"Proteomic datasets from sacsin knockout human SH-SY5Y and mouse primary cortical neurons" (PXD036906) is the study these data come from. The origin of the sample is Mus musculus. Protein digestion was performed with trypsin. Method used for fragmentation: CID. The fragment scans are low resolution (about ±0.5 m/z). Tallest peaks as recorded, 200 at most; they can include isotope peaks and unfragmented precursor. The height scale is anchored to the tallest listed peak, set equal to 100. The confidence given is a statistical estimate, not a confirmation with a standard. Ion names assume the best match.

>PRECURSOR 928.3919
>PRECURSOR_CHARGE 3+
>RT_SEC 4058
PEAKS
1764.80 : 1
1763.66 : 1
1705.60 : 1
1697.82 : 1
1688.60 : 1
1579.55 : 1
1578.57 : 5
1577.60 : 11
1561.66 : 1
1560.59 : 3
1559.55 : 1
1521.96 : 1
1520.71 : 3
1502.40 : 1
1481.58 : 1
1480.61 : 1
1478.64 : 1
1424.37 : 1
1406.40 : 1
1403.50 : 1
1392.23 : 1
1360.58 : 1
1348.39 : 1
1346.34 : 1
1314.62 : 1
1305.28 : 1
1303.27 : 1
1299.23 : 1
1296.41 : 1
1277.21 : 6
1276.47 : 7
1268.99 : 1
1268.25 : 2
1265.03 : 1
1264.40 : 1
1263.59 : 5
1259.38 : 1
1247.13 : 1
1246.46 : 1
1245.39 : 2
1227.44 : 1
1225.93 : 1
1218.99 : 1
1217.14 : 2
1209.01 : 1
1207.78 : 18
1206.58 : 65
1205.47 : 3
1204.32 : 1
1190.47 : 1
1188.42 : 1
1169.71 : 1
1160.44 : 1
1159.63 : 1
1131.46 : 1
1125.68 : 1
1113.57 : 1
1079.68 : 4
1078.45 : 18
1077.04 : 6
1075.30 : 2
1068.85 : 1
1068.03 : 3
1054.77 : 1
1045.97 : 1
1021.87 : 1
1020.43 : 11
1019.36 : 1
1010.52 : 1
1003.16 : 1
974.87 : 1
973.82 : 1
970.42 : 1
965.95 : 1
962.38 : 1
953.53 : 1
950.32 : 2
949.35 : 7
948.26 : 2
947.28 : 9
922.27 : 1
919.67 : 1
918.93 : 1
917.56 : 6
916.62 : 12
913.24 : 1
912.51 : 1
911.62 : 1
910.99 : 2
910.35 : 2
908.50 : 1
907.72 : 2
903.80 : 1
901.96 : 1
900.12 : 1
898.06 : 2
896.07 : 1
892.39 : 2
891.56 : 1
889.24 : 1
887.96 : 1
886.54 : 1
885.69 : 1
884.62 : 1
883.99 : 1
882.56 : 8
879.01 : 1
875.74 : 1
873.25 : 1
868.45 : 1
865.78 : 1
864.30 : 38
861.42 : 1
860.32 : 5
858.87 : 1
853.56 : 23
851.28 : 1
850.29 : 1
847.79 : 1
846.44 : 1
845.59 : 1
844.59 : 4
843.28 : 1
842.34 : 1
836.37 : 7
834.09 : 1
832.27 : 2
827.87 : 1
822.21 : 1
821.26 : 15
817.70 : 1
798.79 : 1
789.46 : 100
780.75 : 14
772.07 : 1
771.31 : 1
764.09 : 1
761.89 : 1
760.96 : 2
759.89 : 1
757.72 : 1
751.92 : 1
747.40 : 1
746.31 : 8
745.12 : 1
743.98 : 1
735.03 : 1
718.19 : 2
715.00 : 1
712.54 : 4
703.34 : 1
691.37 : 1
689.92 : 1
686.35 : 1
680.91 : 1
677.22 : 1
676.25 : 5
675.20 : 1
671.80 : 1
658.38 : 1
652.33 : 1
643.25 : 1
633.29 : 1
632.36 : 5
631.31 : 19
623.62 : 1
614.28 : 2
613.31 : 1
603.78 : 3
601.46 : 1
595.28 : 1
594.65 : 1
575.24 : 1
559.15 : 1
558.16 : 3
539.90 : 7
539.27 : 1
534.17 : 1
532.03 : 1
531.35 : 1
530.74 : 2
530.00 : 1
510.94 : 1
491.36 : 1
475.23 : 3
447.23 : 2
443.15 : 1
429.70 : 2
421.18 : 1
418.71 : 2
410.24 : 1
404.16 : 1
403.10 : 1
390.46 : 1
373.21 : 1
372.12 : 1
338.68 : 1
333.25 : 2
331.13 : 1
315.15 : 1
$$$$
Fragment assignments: 333.25 (y3); 418.71 (b5²⁺); 475.23 (b6²⁺); 631.31 (y6); 676.25 (b4); 677.22 (b4 13C); 712.54 (y12²⁺); 746.31 (y7); 747.40 (y7 13C); 789.46 (y14²⁺ or b12²⁺); 836.37 (b5); 853.56 (y15²⁺); 860.32 (y8); 861.42 (y8 13C); 882.56 (b13²⁺); 949.35 (b6); 950.32 (b6 13C); 1020.43 (y9); 1068.03 (b16-H2O²⁺); 1077.04 (b16²⁺); 1078.45 (b7); 1206.58 (b8 or y10); 1263.59 (y11); 1264.40 (y11 13C); 1276.47 (b20²⁺); 1520.71 (b11); 1577.60 (y14 or b12)
Peptide: (+229.16)-TC(+57.02)GQC(+57.02)LEQPGC(+57.02)GWC(+57.02)NDPSNTGR (confidence 98%)
Elemental formula: C107[13C]4H172N35[15N]O40S4
Calculated monoisotopic mass: 2782.1519 Da
Mass error: +0.7 ppm
Share of listed intensity explained: 54%
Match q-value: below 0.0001
From protein: Attractin-like protein 1 (Atrnl1, Q6A051)
Residues: 947-968
Protein's organism: Mus musculus
Observed mass: 2782.154 Da